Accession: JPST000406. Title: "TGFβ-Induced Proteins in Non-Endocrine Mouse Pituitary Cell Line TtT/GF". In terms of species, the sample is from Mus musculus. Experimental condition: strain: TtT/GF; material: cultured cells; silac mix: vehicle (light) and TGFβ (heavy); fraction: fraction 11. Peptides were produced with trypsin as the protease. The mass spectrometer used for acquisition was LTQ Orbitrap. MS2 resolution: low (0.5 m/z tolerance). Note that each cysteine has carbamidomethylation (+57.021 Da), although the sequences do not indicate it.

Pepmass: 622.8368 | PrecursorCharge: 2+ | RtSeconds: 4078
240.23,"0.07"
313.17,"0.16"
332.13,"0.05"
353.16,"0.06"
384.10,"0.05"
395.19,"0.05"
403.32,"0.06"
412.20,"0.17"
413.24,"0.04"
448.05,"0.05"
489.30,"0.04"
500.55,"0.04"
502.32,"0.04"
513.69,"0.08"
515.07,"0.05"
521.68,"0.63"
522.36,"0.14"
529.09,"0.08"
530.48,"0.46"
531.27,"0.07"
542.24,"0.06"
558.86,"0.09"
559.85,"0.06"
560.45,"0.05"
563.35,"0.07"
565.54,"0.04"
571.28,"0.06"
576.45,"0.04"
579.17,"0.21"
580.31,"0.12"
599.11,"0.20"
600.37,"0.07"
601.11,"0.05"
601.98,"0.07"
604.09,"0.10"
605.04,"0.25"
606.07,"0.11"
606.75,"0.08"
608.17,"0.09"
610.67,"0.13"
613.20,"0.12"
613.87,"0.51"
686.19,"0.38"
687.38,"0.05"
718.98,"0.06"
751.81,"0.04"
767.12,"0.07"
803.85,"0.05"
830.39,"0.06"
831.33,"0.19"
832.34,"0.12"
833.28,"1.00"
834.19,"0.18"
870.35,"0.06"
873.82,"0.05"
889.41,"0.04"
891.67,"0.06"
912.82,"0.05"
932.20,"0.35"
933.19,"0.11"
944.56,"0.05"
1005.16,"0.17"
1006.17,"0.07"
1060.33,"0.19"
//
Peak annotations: 353.16 [y3 +ISK[+6.0201]] | 599.11 [y5 +DM] | 686.19 [y6 +S] | 833.28 [y7 +F] | 932.20 [y8 +V] | 1060.33 [y9 +Q] | 530.48 [y9++] | 313.17 [b3 +LAQ] | 412.20 [b4 +V] | 1005.16 [b9] | 521.68 [y9-H2O++] | 395.19 [b4-NH3] | 542.24 [b5-NH3] | 384.10 [a4] | 613.87 [precursor-H2O++] | 413.24 [b4 iso1] | 687.38 [y6 iso1] | 834.19 [y7 iso1] | 933.19 [y8 iso1] | 1006.17 [b9 iso1]
Candidate: LAQVFSDMISK[+6.0201], probability 99%
Modifications: a heavy SILAC label on K11 | Elemental formula: C49[13C]6H91N13O17S | Monoisotopic mass: 1243.6578 Da | Precursor error: +1.0 ppm | Explained intensity: 58% | Bond coverage: 7 of 10 | Taxon: Mus musculus | Observed mass: 1243.659 Da